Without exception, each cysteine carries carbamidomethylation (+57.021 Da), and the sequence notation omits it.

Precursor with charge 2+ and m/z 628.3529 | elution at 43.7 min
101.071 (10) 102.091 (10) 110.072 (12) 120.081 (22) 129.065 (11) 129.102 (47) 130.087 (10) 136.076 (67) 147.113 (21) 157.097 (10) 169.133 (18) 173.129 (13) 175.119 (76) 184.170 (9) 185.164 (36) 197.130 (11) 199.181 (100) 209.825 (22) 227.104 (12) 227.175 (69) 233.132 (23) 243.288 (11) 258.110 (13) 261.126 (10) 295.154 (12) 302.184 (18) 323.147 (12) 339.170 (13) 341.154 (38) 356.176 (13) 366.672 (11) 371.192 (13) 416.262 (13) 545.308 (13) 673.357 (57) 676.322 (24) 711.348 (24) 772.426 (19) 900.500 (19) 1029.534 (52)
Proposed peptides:
1) LLEQVQELQR [confident]
Modified residues: none
Molecular formula: C54H94N16O18
Theoretical neutral mass: 1254.6932 Da
Mass error: -1.6 ppm
Explained intensity: 46%
Protein: Uncharacterized protein (PHATRDRAFT_48420, B7G727)
Position in protein: 369-378
Taxon: Phaeodactylum tricornutum
Measured neutral mass: 1254.691 Da
Order not shown by the fragments: L8-Q9
Fragment ions:
101.071 (10)[Q immonium] 102.091 (10)[?] 110.072 (12)[?] 120.081 (22)[?] 129.065 (11)[?] 129.102 (47)[?] 130.087 (10)[?] 136.076 (67)[?] 147.113 (21)[?] 157.097 (10)[?] 169.133 (18)[?] 173.129 (13)[?] 175.119 (76)[y1] 184.170 (9)[?] 185.164 (36)[?] 197.130 (11)[?] 199.181 (100)[a2] 209.825 (22)[?] 227.104 (12)[?] 227.175 (69)[b2] 233.132 (23)[?] 243.288 (11)[?] 258.110 (13)[internal EQ] 261.126 (10)[?] 295.154 (12)[?] 302.184 (18)[?] 323.147 (12)[?] 339.170 (13)[?] 341.154 (38)[?] 356.176 (13)[?] 366.672 (11)[?] 371.192 (13)[internal LEQ] 416.262 (13)[y3] 545.308 (13)[y4] 673.357 (57)[y5] 676.322 (24)[?] 711.348 (24)[?] 772.426 (19)[y6] 900.500 (19)[y7] 1029.534 (52)[y8]

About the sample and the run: Biological source: Phaeodactylum tricornutum. Conditions of this sample: strain: Pt1 CCMP2561; material: cells; time: 7 days. Digestion enzyme: trypsin. MS2 spectra: HCD, acquired on Q Exactive HF.